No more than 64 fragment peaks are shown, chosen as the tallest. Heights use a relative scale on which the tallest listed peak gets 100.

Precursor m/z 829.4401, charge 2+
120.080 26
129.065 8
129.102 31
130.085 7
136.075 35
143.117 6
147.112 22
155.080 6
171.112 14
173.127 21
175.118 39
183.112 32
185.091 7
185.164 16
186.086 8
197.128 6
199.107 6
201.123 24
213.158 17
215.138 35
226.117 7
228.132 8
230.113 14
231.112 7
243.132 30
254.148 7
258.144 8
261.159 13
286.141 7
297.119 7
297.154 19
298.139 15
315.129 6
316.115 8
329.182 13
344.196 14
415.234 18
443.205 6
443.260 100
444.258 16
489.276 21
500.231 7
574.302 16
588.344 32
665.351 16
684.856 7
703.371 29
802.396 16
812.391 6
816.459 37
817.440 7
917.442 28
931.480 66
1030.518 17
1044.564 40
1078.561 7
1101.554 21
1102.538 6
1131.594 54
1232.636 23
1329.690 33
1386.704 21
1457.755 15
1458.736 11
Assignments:
ion	m/z
y8	931.480
y10	1131.594
y9	1044.564
y1	175.118
y7	816.459
y12	1329.690
b2-H2O	183.112
y5	588.344
y6	703.371
b2	201.123
y11	1232.636
y4	489.276
a2	173.127
y12(2+)	665.351
y14	1457.755
PT-CO internal	171.112
TAG internal	230.113
b4	329.182
AG internal	129.065
VQ internal	228.132
y13-H2O(2+)	684.856
AGP internal	226.117
b3-H2O	254.148
PTS internal	286.141
GP internal	155.080
PT internal	199.107
Possible peptides:
- VTAGPTSLDLDVSVQR (confident, 99%)
Elemental formula: C70H120N20O26
Calculated monoisotopic mass: 1656.8683 Da
Matched intensity: 47%
Cleavages seen: 11 of 15
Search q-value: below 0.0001
From protein: Serine/threonine-protein kinase MRCK alpha (Cdc42bpa, Q3UU96)
Location: 418-433
Protein's organism: Mus musculus
Measured neutral mass: 1656.866 Da
Residues whose order the peaks leave open: V1-T2, A3-G4, S13-Q15

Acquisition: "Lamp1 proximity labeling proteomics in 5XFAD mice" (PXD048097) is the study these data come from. The sample derives from Mus musculus. Conditions of this sample: treatment: proximity labeling with Lamp1 bait. Digested with trypsin. Fragmentation: HCD; instrument: Q Exactive.